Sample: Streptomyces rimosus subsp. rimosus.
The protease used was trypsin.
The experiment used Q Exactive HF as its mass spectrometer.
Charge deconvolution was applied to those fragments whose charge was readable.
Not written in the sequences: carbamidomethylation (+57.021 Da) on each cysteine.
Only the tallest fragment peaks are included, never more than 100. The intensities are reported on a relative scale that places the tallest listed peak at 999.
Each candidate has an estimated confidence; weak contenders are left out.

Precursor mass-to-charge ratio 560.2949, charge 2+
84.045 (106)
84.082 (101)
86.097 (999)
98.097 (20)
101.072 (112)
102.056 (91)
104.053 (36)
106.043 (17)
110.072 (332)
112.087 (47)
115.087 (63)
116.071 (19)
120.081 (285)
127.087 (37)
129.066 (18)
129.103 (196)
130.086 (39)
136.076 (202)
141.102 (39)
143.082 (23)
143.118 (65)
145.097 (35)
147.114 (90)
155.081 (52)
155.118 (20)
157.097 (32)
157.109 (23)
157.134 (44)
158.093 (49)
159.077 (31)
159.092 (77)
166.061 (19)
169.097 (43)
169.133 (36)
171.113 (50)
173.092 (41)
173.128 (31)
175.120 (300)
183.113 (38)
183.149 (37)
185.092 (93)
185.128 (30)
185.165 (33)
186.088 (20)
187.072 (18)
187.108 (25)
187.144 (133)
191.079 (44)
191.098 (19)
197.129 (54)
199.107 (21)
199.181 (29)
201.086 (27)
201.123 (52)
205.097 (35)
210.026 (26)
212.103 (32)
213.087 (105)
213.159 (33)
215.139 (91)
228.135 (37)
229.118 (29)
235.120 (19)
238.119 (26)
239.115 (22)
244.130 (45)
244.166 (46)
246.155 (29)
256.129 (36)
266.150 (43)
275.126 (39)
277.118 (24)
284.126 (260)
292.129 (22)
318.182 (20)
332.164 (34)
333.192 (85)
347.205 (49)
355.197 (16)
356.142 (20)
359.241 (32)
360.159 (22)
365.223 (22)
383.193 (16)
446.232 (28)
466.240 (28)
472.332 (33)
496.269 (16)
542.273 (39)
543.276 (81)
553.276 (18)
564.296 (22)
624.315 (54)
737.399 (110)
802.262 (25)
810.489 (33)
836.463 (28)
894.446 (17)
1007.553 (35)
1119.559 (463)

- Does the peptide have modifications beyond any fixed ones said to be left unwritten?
  Modifications to report: none.

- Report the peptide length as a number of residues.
  It contains 10 residues.

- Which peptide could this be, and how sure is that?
  DPAVIAGYWK (confidence 0.99)

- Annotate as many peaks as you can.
  imm. K-NH3 84.082
imm. L/I 86.097
y1-H2O 129.103
y1-NH3 130.086
imm. Y 136.076
y1 147.114
imm. W 159.092
a2 185.092
b2 213.087
a3 256.129
b3 284.126
int. AGY 292.129
y2 333.192
a4 355.197
b4 383.193
y4 553.276
y5 624.315
y6 737.399
y7 836.463

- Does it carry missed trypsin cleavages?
  No missed sites.

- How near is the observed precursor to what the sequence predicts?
  Theoretical m/z 560.2953; mass error -0.7 ppm.

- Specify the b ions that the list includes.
  b2, b3 and b4.

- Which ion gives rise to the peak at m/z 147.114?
  The peak at m/z 147.114 comes from y1, that is, the last residue (K), charge 1+.